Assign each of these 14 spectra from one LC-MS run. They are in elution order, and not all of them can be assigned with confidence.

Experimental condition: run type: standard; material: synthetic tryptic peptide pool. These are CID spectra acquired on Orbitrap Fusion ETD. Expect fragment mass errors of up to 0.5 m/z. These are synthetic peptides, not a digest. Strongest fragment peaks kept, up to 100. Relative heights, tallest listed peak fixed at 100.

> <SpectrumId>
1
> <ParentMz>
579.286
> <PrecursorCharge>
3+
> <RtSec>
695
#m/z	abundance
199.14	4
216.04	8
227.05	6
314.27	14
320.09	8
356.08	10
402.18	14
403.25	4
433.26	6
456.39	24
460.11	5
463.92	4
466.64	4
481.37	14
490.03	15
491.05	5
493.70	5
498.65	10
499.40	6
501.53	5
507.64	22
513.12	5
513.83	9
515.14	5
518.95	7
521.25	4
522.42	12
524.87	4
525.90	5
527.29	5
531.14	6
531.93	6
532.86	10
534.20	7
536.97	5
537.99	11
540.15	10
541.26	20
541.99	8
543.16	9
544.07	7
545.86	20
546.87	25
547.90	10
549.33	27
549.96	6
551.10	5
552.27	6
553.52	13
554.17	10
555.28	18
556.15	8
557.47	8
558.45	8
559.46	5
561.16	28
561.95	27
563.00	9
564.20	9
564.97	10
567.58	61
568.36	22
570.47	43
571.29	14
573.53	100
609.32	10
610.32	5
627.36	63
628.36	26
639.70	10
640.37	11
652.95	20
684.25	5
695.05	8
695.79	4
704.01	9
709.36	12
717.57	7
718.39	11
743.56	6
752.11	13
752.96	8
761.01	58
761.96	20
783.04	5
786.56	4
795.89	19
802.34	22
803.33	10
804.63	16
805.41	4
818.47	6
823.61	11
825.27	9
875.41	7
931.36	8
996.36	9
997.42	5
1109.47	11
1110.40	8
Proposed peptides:
#1 TNNQDHN(deam)GNIPKPASK 0.90
Elemental formula: C71H114N24O27; Calculated monoisotopic mass: 1734.8285 Da; Backbone bonds with an ion: 8 of 15; Residues the ladder does not order: T1-N2, D5-H6, G8-N9, P11-K12, P13-K16
Ion assignments: 199.14 b2-NH3, 314.27 y6++, 402.18 y4, 403.25 y4 isotope, 456.39 y9++, 498.65 b9++, 513.83 y10++, 555.28 b10++ or b5-H2O, 573.53 prec-H2O+++, 609.32 y6-H2O, 627.36 y6, 628.36 y6 isotope, 639.70 y12++, 704.01 y13++, 752.11 b14++ or y14-H2O++, 761.01 y14++, 825.27 b7, 996.36 b9, 997.42 b9 isotope, 1109.47 b10, 1110.40 b10 isotope

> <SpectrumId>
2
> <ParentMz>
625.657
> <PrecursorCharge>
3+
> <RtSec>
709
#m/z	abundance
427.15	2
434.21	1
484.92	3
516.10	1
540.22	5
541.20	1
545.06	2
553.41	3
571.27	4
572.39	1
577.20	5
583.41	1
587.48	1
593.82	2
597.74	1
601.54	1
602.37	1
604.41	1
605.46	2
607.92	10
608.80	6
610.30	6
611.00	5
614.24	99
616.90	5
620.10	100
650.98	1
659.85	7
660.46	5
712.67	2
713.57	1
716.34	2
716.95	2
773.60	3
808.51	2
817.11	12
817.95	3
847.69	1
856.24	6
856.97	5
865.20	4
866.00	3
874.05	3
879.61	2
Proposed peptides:
#1 QNSNLVNHQRIHTGEK 0.99
Elemental formula: C77H127N29O26; Calculated monoisotopic mass: 1873.9507 Da; Backbone bonds with an ion: 7 of 15; Residues the ladder does not order: N4-L5, N7-H8, Q9-I11, H12-K16
Ion assignments: 484.92 y8++, 540.22 b5-NH3, 541.20 b5-NH3 isotope, 571.27 y5, 572.39 y5 isotope, 610.30 y10++, 620.10 prec-H2O+++, 659.85 y11++, 773.60 y13++, 817.11 y14++, 874.05 y15++

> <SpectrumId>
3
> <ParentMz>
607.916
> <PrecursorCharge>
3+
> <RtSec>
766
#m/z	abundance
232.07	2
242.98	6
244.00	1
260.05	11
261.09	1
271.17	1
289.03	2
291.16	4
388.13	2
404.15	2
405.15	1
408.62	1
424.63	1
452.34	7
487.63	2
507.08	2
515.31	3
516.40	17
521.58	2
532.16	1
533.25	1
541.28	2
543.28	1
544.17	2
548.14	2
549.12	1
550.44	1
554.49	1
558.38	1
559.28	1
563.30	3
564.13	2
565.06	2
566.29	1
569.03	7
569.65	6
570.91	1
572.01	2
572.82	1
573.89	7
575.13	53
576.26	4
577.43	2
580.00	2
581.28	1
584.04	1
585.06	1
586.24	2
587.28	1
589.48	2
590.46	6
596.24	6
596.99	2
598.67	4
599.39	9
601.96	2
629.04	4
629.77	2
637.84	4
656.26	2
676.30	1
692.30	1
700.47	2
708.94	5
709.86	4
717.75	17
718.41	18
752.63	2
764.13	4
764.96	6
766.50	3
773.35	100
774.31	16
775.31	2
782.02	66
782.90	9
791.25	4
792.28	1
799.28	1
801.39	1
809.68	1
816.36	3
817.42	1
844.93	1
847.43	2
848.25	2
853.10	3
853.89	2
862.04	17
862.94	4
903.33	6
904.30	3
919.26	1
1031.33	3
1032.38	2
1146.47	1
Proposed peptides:
#1 VC(cam)QC(cam)QN(deam)GASC(cam)DHISGK 0.99
Elemental formula: C69H112N24O28S3; Calculated monoisotopic mass: 1820.7240 Da; Backbone bonds with an ion: 12 of 15; Residues the ladder does not order: C10-D11, S14-K16
Ion assignments: 260.05 b2, 291.16 y3, 388.13 b3, 404.15 y4, 452.34 y8++, 516.40 y10++, 541.28 y5, 548.14 b4, 573.89 y11++, 575.13 y15+++, 637.84 y12++, 717.75 y13++, 766.50 b13++, 782.02 y14++, 791.25 b6, 792.28 b6 isotope, 816.36 y7, 817.42 y7 isotope, 848.25 b7, 862.04 y15++, 903.33 y8, 904.30 y8 isotope, 1031.33 y10, 1032.38 y10 isotope

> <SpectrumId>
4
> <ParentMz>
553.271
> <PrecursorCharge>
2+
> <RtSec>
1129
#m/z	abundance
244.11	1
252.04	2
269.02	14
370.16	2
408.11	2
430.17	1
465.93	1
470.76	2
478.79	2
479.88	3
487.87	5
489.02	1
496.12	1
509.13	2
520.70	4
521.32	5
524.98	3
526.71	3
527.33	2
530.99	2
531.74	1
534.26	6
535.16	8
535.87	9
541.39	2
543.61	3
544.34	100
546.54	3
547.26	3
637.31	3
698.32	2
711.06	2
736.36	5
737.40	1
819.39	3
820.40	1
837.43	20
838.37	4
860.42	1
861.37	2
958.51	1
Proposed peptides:
#1 MHTVKTPYE 0.99
Elemental formula: C49H76N12O15S; Calculated monoisotopic mass: 1104.5274 Da; Backbone bonds with an ion: 6 of 8; Peptide ends: one end was not made by the enzyme; Residues the ladder does not order: K5-T6, P7-Y8
Ion assignments: 269.02 b2, 370.16 b3, 487.87 y8++, 544.34 prec-H2O++, 637.31 y5, 698.32 b6, 736.36 y6, 737.40 y6 isotope, 819.39 y7-H2O, 837.43 y7, 838.37 y7 isotope, 958.51 b8

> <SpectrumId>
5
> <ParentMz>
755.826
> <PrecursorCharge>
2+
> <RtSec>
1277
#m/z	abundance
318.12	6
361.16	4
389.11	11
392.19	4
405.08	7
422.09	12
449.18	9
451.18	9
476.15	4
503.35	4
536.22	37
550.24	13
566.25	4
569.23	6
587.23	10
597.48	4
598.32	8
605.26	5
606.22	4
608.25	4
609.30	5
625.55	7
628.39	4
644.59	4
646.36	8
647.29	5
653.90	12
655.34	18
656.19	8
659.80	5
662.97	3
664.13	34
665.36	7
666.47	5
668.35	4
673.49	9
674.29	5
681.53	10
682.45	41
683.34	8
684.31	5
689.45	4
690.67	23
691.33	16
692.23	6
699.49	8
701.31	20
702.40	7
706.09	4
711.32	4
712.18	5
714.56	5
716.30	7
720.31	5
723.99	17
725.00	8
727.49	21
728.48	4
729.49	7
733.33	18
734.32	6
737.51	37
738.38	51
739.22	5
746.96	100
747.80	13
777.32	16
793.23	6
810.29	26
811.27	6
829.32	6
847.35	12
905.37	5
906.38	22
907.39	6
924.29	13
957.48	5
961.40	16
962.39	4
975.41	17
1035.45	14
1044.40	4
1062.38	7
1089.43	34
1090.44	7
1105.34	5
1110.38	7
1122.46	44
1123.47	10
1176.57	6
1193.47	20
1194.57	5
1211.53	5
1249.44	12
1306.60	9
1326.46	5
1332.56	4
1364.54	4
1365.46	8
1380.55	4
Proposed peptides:
#1 AIDTGENPYKC(cam)NE 0.99
Elemental formula: C62H95N17O25S; Calculated monoisotopic mass: 1509.6406 Da; Backbone bonds with an ion: 10 of 12; Peptide ends: one end was not made by the enzyme; Residues the ladder does not order: G5-E6, P8-Y9
Ion assignments: 405.08 y3-NH3, 422.09 y3, 550.24 y4, 569.23 b6-H2O, 587.23 b6, 664.13 y11++, 682.45 b12++, 701.31 b7, 702.40 b7 isotope, 720.31 y12++, 746.96 prec-H2O++, 810.29 y6, 811.27 y6 isotope, 906.38 y7-H2O, 924.29 y7, 961.40 b9, 962.39 b9 isotope, 1035.45 y8-H2O, 1089.43 b10, 1090.44 b10 isotope, 1110.38 y9, 1193.47 y10-H2O, 1194.57 y10-H2O isotope, 1211.53 y10, 1249.44 b11, 1326.46 y11

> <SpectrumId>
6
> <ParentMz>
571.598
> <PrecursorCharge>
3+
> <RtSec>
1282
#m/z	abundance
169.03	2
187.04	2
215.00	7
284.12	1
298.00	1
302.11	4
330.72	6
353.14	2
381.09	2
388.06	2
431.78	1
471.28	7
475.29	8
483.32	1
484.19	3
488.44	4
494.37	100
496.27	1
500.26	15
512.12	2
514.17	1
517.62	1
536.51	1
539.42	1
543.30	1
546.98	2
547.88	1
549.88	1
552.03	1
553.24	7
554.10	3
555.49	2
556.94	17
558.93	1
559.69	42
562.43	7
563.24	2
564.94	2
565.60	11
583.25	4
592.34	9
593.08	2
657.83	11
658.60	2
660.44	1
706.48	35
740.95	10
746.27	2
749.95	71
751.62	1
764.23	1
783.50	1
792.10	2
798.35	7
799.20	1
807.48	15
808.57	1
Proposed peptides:
#1 VDSPMAYSSN(deam)GKVNDK 0.95
Elemental formula: C71H113N19O28S; Calculated monoisotopic mass: 1711.7723 Da; Backbone bonds with an ion: 7 of 15; Residues the ladder does not order: Y7-N10, G11-K16
Ion assignments: 215.00 b2, 302.11 b3, 330.72 y6++, 471.28 y13+++, 475.29 y4 or y9++, 494.37 y14-H2O+++, 500.26 y14+++, 556.94 y10++, 565.60 prec-H2O+++, 592.34 y11++, 657.83 y12++, 706.48 y13++, 740.95 y14-H2O++, 746.27 b7-H2O, 749.95 y14++, 798.35 y15-H2O++, 807.48 y15++

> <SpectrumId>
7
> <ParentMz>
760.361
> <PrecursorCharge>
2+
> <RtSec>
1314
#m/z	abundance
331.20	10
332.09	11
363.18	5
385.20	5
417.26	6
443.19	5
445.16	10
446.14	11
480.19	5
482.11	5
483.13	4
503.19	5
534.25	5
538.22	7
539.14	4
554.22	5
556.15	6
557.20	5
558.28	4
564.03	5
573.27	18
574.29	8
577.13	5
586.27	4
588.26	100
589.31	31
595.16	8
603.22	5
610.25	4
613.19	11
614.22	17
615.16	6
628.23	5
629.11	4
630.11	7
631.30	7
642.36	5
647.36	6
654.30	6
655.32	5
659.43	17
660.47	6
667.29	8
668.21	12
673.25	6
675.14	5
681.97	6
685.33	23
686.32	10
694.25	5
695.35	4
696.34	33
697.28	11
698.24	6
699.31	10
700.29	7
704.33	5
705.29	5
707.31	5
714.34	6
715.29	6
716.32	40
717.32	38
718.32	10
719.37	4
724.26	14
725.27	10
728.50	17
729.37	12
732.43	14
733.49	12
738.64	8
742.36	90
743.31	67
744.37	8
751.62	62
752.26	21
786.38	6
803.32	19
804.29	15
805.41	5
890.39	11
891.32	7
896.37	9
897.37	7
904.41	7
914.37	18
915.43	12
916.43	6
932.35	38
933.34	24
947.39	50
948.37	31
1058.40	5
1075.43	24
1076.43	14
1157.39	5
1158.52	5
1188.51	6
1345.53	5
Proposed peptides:
#1 MAELQGSSGAPQTSR 0.99
Elemental formula: C60H102N20O24S; Calculated monoisotopic mass: 1518.7097 Da; Backbone bonds with an ion: 9 of 14; Peptide ends: one end was not made by the enzyme; Residues the ladder does not order: M1-E3, G9-A10, P11-Q12, T13-S14
Ion assignments: 332.09 b3, 363.18 y3, 417.26 a4, 445.16 b4, 446.14 y9++, 538.22 y11++, 556.15 b5-NH3, 573.27 b5, 574.29 b5 isotope, 588.26 y5, 589.31 y5 isotope, 613.19 b6-NH3, 642.36 y6-NH3, 659.43 y6 or y13++, 699.31 b7-H2O or y7-NH3, 716.32 y7, 751.62 prec-H2O++, 803.32 y8, 890.39 y9, 891.32 y9 isotope, 904.41 a10, 914.37 b10-H2O, 915.43 b10-H2O isotope, 932.35 b10, 933.34 b10 isotope, 947.39 y10, 948.37 y10 isotope, 1058.40 y11-NH3, 1075.43 y11, 1076.43 y11 isotope, 1157.39 b12, 1188.51 y12, 1345.53 b14

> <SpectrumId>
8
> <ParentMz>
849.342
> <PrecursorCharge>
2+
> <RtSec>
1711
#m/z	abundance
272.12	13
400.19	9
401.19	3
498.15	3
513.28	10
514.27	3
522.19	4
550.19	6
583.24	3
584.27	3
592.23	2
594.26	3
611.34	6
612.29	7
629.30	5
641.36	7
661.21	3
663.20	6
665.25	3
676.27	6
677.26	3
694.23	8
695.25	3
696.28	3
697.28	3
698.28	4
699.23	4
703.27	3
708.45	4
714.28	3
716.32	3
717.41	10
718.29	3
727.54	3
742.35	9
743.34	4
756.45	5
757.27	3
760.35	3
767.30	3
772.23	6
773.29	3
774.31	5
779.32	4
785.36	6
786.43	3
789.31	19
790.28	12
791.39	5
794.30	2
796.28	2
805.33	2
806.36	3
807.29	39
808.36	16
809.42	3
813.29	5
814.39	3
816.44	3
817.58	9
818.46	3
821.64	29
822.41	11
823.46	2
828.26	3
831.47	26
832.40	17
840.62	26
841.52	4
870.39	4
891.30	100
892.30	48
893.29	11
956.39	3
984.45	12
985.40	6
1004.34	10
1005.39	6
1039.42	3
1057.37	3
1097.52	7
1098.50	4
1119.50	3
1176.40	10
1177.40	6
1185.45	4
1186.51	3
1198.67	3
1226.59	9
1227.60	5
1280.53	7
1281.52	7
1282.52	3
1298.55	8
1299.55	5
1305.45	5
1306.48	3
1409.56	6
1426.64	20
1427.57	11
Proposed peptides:
#1 YTQEGDIPEDSC(cam)FH 0.99
Elemental formula: C72H100N18O28S; Calculated monoisotopic mass: 1696.6675 Da; Backbone bonds with an ion: 9 of 13; Peptide ends: one end was not made by the enzyme; Residues the ladder does not order: Y1-T2, S11-H14
Ion assignments: 522.19 b4, 550.19 y4, 665.25 y5, 676.27 b6-H2O, 694.23 b6, 695.25 b6 isotope, 717.41 y12++, 789.31 b7-H2O, 794.30 y6, 807.29 b7, 808.36 b7 isotope, 840.62 prec-H2O++, 891.30 y7, 892.30 y7 isotope, 1004.34 y8, 1119.50 y9, 1176.40 y10, 1177.40 y10 isotope, 1305.45 y11, 1306.48 y11 isotope

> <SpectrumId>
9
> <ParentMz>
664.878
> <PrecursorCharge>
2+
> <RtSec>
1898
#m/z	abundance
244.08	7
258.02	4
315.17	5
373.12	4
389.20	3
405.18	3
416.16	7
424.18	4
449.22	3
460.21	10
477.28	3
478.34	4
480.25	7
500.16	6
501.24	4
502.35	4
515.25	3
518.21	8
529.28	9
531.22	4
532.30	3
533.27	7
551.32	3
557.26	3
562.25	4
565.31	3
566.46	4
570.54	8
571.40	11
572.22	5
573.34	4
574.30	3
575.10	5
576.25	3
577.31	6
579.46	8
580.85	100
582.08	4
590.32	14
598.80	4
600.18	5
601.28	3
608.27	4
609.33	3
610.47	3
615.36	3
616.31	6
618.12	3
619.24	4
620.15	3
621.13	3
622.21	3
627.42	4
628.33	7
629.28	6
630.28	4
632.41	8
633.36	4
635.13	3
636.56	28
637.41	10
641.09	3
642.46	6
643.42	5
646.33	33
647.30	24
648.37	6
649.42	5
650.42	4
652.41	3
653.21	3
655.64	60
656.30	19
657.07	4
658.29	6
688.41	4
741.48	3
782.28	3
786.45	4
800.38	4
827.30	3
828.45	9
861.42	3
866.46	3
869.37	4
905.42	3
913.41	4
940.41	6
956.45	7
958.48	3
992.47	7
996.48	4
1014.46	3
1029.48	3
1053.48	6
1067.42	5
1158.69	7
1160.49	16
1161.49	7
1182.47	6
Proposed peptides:
#1 VASDQSLVLTAPK 0.99
Elemental formula: C58H101N15O20; Calculated monoisotopic mass: 1327.7347 Da; Backbone bonds with an ion: 9 of 12; Peptide ends: one end was not made by the enzyme; Residues the ladder does not order: V1-S3, P12-K13
Ion assignments: 244.08 y2, 258.02 b3, 315.17 y3, 373.12 b4, 416.16 y4, 529.28 y5, 628.33 y6, 655.64 prec-H2O++, 741.48 y7, 800.38 b8, 828.45 y8, 913.41 b9, 956.45 y9, 996.48 b10-H2O, 1014.46 b10

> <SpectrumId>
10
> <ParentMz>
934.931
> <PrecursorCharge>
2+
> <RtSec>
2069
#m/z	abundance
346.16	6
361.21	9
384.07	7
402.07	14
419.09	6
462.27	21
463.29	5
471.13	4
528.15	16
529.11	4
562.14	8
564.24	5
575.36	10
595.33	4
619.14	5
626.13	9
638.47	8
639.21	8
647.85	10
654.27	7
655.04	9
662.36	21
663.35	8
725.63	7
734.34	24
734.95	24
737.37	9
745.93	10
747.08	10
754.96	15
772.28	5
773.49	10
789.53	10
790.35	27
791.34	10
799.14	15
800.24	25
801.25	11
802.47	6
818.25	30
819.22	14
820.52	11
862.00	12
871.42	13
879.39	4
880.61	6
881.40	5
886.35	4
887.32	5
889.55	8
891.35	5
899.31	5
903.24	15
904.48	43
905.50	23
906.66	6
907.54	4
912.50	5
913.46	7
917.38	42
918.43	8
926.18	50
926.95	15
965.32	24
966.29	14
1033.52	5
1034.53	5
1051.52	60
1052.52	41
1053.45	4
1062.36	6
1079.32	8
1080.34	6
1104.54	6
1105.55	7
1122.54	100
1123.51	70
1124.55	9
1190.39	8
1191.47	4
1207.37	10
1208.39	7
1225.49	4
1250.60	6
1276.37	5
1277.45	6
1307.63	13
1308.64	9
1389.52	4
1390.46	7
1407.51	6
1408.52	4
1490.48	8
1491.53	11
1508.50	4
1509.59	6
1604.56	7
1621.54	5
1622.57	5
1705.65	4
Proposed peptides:
#1 C(pyrocam)EEC(cam)GKAFNQSLTLTK 0.70
Ion assignments: 361.21 y3, 384.07 b3-H2O, 402.07 b3, 462.27 y4, 463.29 y4 isotope, 562.14 b4, 575.36 y5, 619.14 b5, 626.13 y11++, 647.85 b11++, 662.36 y6, 663.35 y6 isotope, 734.34 y13++, 754.96 b13++, 773.49 y7-NH3, 790.35 y7 or a7, 799.14 y14++, 800.24 b7-H2O, 818.25 b7, 819.22 b7 isotope, 862.00 b15++, 904.48 y8, 905.50 y8 isotope, 926.18 prec-H2O++, 965.32 b8, 966.29 b8 isotope, 1033.52 y9-H2O, 1051.52 y9, 1052.52 y9 isotope, 1062.36 b9-NH3, 1079.32 b9, 1080.34 b9 isotope, 1104.54 y10-H2O, 1105.55 y10-NH3, 1122.54 y10, 1123.51 y10 isotope, 1190.39 b10-NH3, 1191.47 b10-NH3 isotope, 1207.37 b10, 1208.39 b10 isotope, 1250.60 y11, 1276.37 b11-H2O, 1277.45 b11-NH3, 1307.63 y12, 1308.64 y12 isotope, 1389.52 b12-H2O, 1390.46 b12-NH3, 1407.51 b12, 1408.52 b12 isotope, 1490.48 b13-H2O, 1491.53 b13-NH3, 1508.50 b13, 1604.56 b14-NH3, 1621.54 b14, 1622.57 b14 isotope, 1705.65 b15-NH3

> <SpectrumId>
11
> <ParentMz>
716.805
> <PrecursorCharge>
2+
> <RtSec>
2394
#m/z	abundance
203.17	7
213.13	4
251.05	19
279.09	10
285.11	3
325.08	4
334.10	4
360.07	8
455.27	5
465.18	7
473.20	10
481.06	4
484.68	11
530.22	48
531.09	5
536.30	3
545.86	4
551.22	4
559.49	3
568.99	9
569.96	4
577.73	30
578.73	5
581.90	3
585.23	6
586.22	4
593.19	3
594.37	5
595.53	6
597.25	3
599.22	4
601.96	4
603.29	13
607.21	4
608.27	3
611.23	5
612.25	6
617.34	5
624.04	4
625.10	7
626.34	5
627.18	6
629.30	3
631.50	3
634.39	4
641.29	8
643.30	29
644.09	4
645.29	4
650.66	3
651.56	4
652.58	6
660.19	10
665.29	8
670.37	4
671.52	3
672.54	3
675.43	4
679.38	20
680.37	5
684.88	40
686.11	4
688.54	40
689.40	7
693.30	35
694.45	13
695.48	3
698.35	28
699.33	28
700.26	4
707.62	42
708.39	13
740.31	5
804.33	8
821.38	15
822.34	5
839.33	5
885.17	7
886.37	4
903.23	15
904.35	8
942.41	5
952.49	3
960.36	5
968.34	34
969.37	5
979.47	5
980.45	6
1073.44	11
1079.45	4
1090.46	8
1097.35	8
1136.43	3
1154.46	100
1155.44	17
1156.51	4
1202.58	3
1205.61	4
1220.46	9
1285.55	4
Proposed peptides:
#1 FMGEM(ox)QYGLFHG 0.99
Elemental formula: C65H89N15O18S2; Calculated monoisotopic mass: 1431.5951 Da; Backbone bonds with an ion: 11 of 11; Peptide ends: one end was not made by the enzyme; Residues the ladder does not order: none
Ion assignments: 213.13 y2, 251.05 a2, 279.09 b2, 360.07 y3, 455.27 y4-H2O, 465.18 b4, 473.20 y4, 484.68 y8++, 530.22 y5, 531.09 y5 isotope, 577.73 y10++, 612.25 b5, 643.30 y11++, 679.38 b11++, 693.30 y6, 694.45 y6 isotope, 707.62 prec-H2O++, 740.31 b6, 804.33 y7-NH3, 821.38 y7, 822.34 y7 isotope, 903.23 b7, 904.35 b7 isotope, 942.41 b8-H2O, 960.36 b8, 968.34 y8, 969.37 y8 isotope, 1073.44 b9, 1079.45 y9-H2O, 1097.35 y9, 1136.43 y10-H2O, 1154.46 y10, 1155.44 y10 isotope, 1220.46 b10, 1285.55 y11

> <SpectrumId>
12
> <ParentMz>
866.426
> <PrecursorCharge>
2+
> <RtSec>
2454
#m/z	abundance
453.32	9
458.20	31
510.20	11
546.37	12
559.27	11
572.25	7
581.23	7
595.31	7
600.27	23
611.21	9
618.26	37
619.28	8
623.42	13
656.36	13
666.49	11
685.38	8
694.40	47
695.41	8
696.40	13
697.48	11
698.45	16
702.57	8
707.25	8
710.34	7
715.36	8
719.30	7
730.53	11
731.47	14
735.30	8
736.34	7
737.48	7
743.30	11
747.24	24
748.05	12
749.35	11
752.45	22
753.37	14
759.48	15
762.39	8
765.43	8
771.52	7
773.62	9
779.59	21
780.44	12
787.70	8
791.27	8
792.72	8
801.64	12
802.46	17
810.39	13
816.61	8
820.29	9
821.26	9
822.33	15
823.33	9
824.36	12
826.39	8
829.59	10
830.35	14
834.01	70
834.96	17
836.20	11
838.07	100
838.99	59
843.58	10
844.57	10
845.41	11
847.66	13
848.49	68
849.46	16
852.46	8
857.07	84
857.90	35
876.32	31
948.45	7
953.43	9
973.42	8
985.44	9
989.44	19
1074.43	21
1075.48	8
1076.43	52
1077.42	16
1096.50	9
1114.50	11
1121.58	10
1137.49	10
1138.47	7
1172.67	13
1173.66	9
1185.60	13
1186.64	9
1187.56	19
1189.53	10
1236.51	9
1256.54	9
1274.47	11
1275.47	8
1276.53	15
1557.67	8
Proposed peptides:
#1 VEVQSLSLEEC(cam)PWR 0.99
Elemental formula: C75H118N20O25S; Calculated monoisotopic mass: 1730.8298 Da; Backbone bonds with an ion: 10 of 13; Peptide ends: one end was not made by the enzyme; Residues the ladder does not order: V1-E2, V3-Q4, P12-W13
Ion assignments: 458.20 y3, 595.31 y9++, 600.27 y4-H2O, 618.26 y4, 619.28 y4 isotope, 656.36 b6, 715.36 a7, 743.30 b7, 747.24 y5, 748.05 y5 isotope, 752.45 y12++, 857.07 prec-H2O++, 876.32 y6, 985.44 b9, 989.44 y7, 1076.43 y8, 1077.42 y8 isotope, 1096.50 b10-H2O, 1114.50 b10, 1189.53 y9, 1256.54 b11-H2O, 1274.47 b11, 1275.47 b11 isotope, 1276.53 y10, 1557.67 b13

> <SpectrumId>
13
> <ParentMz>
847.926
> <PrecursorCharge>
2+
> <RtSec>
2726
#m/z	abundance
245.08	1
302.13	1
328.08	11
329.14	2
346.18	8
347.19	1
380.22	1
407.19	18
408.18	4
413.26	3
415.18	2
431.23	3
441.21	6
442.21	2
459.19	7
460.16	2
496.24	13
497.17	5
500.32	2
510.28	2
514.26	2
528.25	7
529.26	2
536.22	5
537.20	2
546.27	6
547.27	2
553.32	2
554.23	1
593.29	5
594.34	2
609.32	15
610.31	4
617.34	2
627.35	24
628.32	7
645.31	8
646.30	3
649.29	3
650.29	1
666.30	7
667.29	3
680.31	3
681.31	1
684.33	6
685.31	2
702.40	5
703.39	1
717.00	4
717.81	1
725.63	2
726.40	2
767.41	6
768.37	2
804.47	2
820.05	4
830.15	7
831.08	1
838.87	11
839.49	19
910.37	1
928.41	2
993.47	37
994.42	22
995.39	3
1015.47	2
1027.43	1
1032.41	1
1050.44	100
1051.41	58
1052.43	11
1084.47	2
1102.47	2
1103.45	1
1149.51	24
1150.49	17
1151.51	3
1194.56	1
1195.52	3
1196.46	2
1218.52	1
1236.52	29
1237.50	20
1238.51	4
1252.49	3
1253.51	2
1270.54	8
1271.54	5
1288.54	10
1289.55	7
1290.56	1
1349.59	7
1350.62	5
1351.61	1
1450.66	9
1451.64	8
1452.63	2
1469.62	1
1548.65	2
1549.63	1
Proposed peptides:
#1 PFTLSVGPESSWPYK 0.99
Elemental formula: C81H115N17O23; Calculated monoisotopic mass: 1693.8352 Da; Backbone bonds with an ion: 11 of 14; Peptide ends: one end was not made by the enzyme; Residues the ladder does not order: P1-F2, P8-E9, P13-Y14
Ion assignments: 328.08 b3-H2O, 346.18 b3, 407.19 y3, 408.18 y3 isotope, 431.23 a4, 441.21 b4-H2O, 442.21 b4-H2O isotope, 459.19 b4, 460.16 b4 isotope, 528.25 b5-H2O, 529.26 b5-H2O isotope, 546.27 b5, 547.27 b5 isotope, 593.29 y4, 594.34 y4 isotope, 627.35 b6-H2O, 645.31 b6, 646.30 b6 isotope, 666.30 y12-H2O++, 680.31 y5, 681.31 y5 isotope, 684.33 b7-H2O, 702.40 b7, 703.39 b7 isotope, 767.41 y6, 768.37 y6 isotope, 838.87 prec-H2O++, 928.41 b9, 993.47 y8, 994.42 y8 isotope, 1015.47 b10, 1050.44 y9, 1051.41 y9 isotope, 1102.47 b11, 1103.45 b11 isotope, 1149.51 y10, 1150.49 y10 isotope, 1236.52 y11, 1237.50 y11 isotope, 1270.54 b12-H2O, 1271.54 b12-H2O isotope, 1288.54 b12, 1289.55 b12 isotope, 1349.59 y12, 1350.62 y12 isotope, 1450.66 y13, 1451.64 y13 isotope, 1548.65 b14, 1549.63 b14 isotope

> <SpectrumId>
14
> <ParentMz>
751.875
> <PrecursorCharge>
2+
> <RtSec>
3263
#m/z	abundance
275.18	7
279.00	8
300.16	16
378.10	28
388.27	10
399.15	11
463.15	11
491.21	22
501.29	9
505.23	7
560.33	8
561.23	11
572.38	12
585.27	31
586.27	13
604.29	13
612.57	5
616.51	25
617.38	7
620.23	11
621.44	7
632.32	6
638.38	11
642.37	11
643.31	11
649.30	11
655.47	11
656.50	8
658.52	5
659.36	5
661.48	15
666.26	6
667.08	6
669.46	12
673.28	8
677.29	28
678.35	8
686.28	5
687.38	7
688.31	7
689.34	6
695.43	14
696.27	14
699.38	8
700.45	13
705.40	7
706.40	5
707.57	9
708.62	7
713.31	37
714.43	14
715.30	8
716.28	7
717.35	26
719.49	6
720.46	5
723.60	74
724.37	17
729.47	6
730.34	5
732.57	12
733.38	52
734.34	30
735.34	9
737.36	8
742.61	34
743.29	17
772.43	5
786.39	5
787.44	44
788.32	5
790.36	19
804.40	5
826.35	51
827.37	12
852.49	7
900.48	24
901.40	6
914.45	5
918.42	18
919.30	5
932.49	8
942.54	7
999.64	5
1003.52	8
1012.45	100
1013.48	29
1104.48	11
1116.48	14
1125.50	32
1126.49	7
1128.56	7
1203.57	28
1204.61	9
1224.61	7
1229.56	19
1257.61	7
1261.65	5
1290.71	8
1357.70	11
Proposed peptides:
#1 YDVIWIQWVSGH 0.99
Elemental formula: C73H99N17O18; Calculated monoisotopic mass: 1501.7354 Da; Backbone bonds with an ion: 9 of 11; Peptide ends: one end was not made by the enzyme; Residues the ladder does not order: Y1-D2, G11-H12
Ion assignments: 279.00 b2, 300.16 y3, 378.10 b3, 399.15 y4, 463.15 a4, 491.21 b4, 585.27 y5, 586.27 y5 isotope, 649.30 a5, 659.36 b5-H2O, 677.29 b5, 678.35 b5 isotope, 713.31 y6, 714.43 y6 isotope, 742.61 prec-H2O++, 772.43 b6-H2O, 790.36 b6, 826.35 y7, 827.37 y7 isotope, 900.48 b7-H2O, 918.42 b7, 919.30 b7 isotope, 1012.45 y8, 1013.48 y8 isotope, 1104.48 b8, 1125.50 y9, 1126.49 y9 isotope, 1203.57 b9, 1204.61 b9 isotope, 1224.61 y10, 1290.71 b10